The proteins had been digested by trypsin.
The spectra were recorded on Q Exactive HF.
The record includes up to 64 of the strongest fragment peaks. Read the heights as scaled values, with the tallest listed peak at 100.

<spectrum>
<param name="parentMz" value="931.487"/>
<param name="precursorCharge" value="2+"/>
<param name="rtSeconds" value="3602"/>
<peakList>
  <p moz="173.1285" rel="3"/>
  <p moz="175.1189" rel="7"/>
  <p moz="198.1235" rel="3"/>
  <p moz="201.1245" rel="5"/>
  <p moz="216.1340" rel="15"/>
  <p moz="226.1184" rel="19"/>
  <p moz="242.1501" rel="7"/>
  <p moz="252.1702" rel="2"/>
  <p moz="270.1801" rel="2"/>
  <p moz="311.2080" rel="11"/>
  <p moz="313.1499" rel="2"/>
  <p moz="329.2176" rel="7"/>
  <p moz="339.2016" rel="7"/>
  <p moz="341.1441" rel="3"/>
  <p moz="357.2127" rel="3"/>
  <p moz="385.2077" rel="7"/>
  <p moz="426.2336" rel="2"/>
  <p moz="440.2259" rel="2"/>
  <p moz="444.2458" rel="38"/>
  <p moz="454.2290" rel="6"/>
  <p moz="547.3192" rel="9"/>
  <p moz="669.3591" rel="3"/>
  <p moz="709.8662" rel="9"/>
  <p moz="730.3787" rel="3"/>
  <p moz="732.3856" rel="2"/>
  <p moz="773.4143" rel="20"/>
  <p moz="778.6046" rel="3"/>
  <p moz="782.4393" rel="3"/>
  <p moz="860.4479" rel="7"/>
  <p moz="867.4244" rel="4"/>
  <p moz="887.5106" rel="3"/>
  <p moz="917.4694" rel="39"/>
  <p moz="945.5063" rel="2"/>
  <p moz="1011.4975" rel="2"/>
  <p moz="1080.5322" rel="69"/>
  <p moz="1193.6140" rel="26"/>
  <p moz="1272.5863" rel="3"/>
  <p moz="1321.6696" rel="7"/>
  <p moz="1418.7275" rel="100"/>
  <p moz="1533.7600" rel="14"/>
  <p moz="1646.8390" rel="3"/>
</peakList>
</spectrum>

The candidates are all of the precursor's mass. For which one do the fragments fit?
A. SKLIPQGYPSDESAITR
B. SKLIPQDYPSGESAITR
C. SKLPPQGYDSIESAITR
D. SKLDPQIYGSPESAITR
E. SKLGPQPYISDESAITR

SKLDPQIYGSPESAITR, option D. Matched b and y ion counts: 8 for A, 10 for B, 6 for C, 18 for D and 6 for E.

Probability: 99%
Annotated peaks: 175.1189 y1 | 198.1235 b2-18 | 216.1340 b2 | 226.1184 internal PQ | 242.1501 internal QI | 311.2080 b3-18 | 329.2176 b3 | 339.2016 internal PQI | 341.1441 internal DPQ | 357.2127 internal KLD | 426.2336 b4-18 | 444.2458 b4 | 454.2290 internal LDPQ | 547.3192 y5 | 669.3591 b6 | 709.8662 y13^2 | 773.4143 y7 | 782.4393 b7 | 860.4479 y8 | 917.4694 y9 | 945.5063 b8 | 1080.5322 y10 | 1193.6140 y11 | 1321.6696 y12 | 1418.7275 y13 | 1533.7600 y14 | 1646.8390 y15